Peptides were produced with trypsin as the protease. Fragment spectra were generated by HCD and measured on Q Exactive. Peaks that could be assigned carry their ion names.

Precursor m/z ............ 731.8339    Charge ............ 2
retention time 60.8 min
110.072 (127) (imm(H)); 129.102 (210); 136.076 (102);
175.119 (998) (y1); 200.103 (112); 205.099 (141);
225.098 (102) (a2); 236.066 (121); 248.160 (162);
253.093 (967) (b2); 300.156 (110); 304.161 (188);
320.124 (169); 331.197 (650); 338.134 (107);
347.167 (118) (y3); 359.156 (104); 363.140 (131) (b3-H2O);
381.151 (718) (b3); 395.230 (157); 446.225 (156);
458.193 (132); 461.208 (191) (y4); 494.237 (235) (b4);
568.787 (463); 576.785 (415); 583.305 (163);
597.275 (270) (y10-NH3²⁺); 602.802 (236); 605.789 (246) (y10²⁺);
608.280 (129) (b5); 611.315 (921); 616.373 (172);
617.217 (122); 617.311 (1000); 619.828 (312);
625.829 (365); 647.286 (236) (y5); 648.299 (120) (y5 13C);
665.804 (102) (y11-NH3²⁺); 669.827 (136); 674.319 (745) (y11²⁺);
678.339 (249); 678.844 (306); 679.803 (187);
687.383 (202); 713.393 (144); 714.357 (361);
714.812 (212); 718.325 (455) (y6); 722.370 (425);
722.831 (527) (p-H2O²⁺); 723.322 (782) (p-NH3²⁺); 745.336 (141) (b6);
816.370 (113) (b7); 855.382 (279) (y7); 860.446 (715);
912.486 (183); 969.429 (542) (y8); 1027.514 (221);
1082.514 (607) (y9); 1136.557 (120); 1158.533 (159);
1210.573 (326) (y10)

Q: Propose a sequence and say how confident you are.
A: DHQLNHAWNGDR - 99%

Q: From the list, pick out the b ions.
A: b2, b3, b4, b5, b6 and b7.

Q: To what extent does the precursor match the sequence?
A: Taking 731.8322 as the calculated m/z, the error equals +2.4 ppm.

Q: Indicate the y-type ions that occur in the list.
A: y1, y3, y4, y5, y6, y7, y8, y9, y10 and y11.